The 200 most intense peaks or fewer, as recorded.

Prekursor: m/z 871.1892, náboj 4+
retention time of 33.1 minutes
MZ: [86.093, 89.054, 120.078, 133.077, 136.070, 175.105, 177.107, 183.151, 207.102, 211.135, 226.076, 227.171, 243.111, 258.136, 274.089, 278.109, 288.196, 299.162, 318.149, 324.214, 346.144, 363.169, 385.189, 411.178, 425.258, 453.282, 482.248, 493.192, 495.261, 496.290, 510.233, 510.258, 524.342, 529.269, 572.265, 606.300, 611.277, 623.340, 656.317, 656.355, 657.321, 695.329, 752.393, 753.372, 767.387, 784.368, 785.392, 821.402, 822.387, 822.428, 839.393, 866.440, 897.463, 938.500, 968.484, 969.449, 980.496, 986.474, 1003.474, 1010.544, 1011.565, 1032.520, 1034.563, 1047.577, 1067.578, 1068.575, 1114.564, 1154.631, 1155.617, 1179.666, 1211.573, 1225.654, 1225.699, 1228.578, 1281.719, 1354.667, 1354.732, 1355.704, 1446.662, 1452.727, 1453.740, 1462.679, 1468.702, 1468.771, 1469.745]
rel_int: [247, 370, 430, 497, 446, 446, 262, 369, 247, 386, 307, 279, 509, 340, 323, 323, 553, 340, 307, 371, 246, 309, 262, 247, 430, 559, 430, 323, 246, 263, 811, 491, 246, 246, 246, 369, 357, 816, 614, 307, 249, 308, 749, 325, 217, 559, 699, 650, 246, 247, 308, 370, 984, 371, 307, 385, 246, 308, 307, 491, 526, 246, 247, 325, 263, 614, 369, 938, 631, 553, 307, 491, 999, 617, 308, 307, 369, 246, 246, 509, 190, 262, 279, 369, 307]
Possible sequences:
- [+57.0215]-APHFLESFQNYAPLLEVNEASGLLQC[+57.0215]AHLR (30%)
- APH[+57.0215]FLESFQNYAPLLEVNEASGLLQC[+57.0215]AHLR (10%)
Positional isomers that this scan does not fully resolve.
Neutral mass: 3480.728 Da
Assignments for the leading candidate: 897.463 y7+ | 1154.631 y10+ | 623.340 b5+ | 510.233 b4+ | 821.402 b7-H2O+ | 1228.578 b10+ | 656.317 y5+ | 288.196 y2+ | 1010.544 y8+ | 1225.654 y11+ | 120.078 Imm-F | 425.258 y3+ | 482.248 a4+ | 363.169 b3+ | 839.393 b7+ | 986.474 b8+ | 1354.667 y12+ | 1468.702 y13+ | 496.290 y4+ | 1067.578 y9+ | 1462.679 b12+ | 657.321 y5+ isotope | 86.093 Imm-L/I

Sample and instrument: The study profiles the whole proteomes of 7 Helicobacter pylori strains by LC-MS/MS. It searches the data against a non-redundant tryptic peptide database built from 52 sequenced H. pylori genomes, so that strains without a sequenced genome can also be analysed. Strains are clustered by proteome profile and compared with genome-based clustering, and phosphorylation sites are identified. Experimental condition: organism: Helicobacter pylori. Proteins were cut into peptides with trypsin.